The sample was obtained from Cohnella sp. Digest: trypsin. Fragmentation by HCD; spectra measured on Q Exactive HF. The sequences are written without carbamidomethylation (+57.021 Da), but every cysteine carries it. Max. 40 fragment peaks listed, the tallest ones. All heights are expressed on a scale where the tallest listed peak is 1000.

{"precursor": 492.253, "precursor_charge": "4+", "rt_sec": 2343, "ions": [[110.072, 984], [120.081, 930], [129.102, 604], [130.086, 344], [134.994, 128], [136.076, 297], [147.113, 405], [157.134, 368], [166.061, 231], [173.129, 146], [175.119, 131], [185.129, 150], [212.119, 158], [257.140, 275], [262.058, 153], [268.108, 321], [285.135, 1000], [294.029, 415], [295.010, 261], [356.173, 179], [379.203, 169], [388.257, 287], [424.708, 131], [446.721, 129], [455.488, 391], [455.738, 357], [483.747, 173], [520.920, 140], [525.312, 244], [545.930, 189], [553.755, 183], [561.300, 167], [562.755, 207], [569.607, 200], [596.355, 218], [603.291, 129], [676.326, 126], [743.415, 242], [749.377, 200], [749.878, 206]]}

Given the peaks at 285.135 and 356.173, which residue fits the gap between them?
The gap amounts to 71.038; the matching residue is alanine (A) at residue mass 71.037.

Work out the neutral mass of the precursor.
Using (m/z − 1.00728) × 4, the mass is 1964.983 Da.

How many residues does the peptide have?
Residue count: 18.

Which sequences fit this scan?
FHALTSHDQSVFAHGALK (secure)

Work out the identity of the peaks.
110.07 immonium H
120.08 immonium F
129.10 y1-H2O
130.09 y1-NH3
147.11 y1
157.13 internal AL-CO
185.13 internal AL
257.14 a2
285.14 b2
356.17 b3
388.26 y4
455.49 y17 4+
455.74 y17 4+ M+1
525.31 y5
545.93 b15 3+
553.76 b10-H2O 2+
561.30 y16 3+
562.76 b10 2+
569.61 b16 3+
596.36 y6
603.29 b11-H2O 2+
743.42 y7
749.38 y14 2+
749.88 y14 2+ M+1